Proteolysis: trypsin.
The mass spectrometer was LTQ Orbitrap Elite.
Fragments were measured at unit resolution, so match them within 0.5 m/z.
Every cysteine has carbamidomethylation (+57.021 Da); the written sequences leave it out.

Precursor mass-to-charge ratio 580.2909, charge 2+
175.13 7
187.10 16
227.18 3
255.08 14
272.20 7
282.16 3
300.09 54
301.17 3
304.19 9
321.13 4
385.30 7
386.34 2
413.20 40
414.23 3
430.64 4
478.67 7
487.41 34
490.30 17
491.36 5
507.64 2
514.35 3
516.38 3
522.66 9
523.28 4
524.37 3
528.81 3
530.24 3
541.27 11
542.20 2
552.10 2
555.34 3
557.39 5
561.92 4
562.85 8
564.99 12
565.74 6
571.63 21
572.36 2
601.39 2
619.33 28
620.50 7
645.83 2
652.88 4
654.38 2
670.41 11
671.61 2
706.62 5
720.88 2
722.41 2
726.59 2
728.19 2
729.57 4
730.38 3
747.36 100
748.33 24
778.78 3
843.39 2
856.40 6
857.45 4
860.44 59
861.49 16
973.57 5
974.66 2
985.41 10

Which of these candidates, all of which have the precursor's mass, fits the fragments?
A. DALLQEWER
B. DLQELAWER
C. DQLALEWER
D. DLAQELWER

A, sequence DALLQEWER. Counting the matched b and y ions gives 17 for A, 7 for B, 9 for C and 11 for D.

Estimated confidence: confident
Matched peaks: 175.13 -> y1, 187.10 -> b2, 272.20 -> a3, 282.16 -> b3-H2O, 300.09 -> b3, 304.19 -> y2, 385.30 -> a4, 413.20 -> b4, 414.23 -> b4 iso1, 487.41 -> y7^2+, 490.30 -> y3, 491.36 -> y3 iso1, 522.66 -> y8^2+, 523.28 -> b5-H2O, 541.27 -> b5, 542.20 -> b5 iso1, 571.63 -> p-H2O^2+, 619.33 -> y4, 620.50 -> y4 iso1, 670.41 -> b6, 747.36 -> y5, 748.33 -> y5 iso1, 843.39 -> y6-NH3, 856.40 -> b7, 860.44 -> y6, 861.49 -> y6 iso1, 973.57 -> y7, 974.66 -> y7 iso1, 985.41 -> b8